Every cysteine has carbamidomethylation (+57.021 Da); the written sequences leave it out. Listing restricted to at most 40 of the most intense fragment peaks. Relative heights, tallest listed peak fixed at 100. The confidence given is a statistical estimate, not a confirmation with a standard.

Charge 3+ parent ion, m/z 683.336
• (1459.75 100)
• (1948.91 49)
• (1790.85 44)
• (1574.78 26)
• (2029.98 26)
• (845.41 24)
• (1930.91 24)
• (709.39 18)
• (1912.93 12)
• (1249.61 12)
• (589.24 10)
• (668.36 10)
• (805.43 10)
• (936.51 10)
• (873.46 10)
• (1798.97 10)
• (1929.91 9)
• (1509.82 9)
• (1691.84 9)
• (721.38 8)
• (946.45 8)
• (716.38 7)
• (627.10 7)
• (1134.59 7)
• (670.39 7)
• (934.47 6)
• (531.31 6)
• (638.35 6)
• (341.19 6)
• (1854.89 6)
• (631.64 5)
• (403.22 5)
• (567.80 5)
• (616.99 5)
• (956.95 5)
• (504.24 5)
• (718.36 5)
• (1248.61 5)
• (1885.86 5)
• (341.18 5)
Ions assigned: [(531.31, "y5"), (668.36, "y6 +H"), (805.43, "y7 +H"), (403.22, "y7++"), (934.47, "y8 +E"), (1134.59, "y10 +SL"), (567.80, "y10++"), (1249.61, "y11 +D"), (1459.75, "y13 +PI"), (1574.78, "y14 +D"), (845.41, "y15++ +D"), (1790.85, "y16 +T"), (946.45, "y17++ +T"), (1948.91, "y18 +G"), (589.24, "b6"), (1930.91, "y18-H2O")]
Rank 1: VGTTDDPIDSLEHHAEIAK
Confidence: very high, 99%
Calculated mass: 2046.9858 Da
Explained intensity: 63%
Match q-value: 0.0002
Source protein: Uronate isomerase (uxaC, Q8XAI7)
Location: 154-172
Measured neutral mass: 2046.986 Da
Specificity: one end was not made by the enzyme

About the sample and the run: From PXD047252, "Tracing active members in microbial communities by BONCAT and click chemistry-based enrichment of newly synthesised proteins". Species listed for the study: Saccharomyces cerevisiae and Escherichia coli str. K-12 substr. W3110. The proteins underwent trypsin digestion. Instrument: Bruker Daltonics timsTOF series.